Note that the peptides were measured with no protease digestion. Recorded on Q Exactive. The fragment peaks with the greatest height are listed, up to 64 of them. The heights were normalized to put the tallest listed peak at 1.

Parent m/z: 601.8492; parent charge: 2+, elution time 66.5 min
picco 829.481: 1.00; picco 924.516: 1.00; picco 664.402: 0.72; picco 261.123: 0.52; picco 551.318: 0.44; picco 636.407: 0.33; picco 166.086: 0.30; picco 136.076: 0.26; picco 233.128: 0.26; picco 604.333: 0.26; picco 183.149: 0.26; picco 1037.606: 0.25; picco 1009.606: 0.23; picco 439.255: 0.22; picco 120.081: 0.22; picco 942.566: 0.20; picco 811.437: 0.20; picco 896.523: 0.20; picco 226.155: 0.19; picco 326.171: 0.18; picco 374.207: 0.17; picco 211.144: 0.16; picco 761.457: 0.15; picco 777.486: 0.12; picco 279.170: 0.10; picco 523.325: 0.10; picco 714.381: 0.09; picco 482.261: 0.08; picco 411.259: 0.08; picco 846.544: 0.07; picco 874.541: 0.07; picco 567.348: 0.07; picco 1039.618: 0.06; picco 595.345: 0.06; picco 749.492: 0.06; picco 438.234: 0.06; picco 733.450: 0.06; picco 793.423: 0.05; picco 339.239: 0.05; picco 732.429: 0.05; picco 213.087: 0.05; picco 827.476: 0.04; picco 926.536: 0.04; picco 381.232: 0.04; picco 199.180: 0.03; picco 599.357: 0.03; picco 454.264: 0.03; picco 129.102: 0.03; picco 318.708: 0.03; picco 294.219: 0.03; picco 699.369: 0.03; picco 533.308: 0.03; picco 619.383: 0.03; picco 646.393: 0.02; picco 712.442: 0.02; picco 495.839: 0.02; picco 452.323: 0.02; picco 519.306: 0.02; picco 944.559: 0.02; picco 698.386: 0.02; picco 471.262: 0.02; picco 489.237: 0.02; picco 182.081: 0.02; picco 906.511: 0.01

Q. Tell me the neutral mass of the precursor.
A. Subtract 1.00728 from the m/z and multiply the result by 2: 1201.684 Da.

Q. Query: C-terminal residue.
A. The residue is phenylalanine (F).

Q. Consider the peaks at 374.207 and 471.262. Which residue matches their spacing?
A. Gap of 97.055 observed, consistent with residue mass 97.053 for proline (P).

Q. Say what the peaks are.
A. 166.086 = y1 +F | 279.170 = y2 +I | 604.333 = y5 +PDL | 732.429 = y6 +K | 829.481 = y7 +P | 942.566 = y8 +I | 1039.618 = y9 +P | 261.123 = b2 +YP | 374.207 = b3 +I | 471.262 = b4 +P | 599.357 = b5 +K | 811.437 = b7 +PD | 924.516 = b8 +L | 1037.606 = b9 +I | 519.306 = b9++ | 793.423 = b7-H2O | 906.511 = b8-H2O | 233.128 = a2 | 896.523 = a8 | 1009.606 = a9 | 183.149 = PI-CO internal | 211.144 = PI internal | 213.087 = PD internal | 226.155 = PK internal | 326.171 = PDL internal | 339.239 = IPK internal | 438.234 = PKPD internal | 439.255 = PDLI internal | 454.264 = KPDL internal | 551.318 = PKPDL internal | 664.402 = PKPDLI internal | 120.081 = immonium F | 136.076 = immonium Y

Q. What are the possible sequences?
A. {"YPIPKPDLIF": "near certain, 99%"}